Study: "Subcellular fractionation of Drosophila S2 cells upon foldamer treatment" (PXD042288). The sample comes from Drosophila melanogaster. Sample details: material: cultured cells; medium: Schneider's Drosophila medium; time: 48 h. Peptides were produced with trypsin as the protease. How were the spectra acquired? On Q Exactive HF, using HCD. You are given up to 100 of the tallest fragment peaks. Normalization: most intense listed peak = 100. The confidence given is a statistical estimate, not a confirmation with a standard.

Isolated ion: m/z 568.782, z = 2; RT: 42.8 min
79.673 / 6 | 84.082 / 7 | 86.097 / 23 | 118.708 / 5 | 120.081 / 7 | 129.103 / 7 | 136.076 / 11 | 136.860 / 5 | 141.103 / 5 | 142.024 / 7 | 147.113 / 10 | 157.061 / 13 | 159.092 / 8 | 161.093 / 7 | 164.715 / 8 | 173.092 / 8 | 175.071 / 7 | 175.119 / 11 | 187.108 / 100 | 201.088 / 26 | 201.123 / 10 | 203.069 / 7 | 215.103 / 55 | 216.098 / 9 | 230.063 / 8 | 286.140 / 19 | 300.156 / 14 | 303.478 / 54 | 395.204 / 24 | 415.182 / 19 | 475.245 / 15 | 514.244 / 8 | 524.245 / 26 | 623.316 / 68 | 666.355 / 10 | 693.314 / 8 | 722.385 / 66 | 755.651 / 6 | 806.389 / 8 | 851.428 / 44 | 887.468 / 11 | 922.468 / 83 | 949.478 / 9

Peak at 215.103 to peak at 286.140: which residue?
A gap of 71.037 fits alanine (A), residue mass 71.037.

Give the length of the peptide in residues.
A total of 10 residues.

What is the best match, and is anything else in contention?
DVAEVVEYGR, 99%

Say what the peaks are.
- imm Y, 136.076
- int(AE-CO), 173.092
- y1, 175.119
- a2, 187.108
- int(AE), 201.088
- b2, 215.103
- b3, 286.140
- int(VAE), 300.156
- y3, 395.204
- b4, 415.182
- y4, 524.245
- y5, 623.316
- y6, 722.385
- y7, 851.428
- y8, 922.468

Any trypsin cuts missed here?
Missed cleavages: none.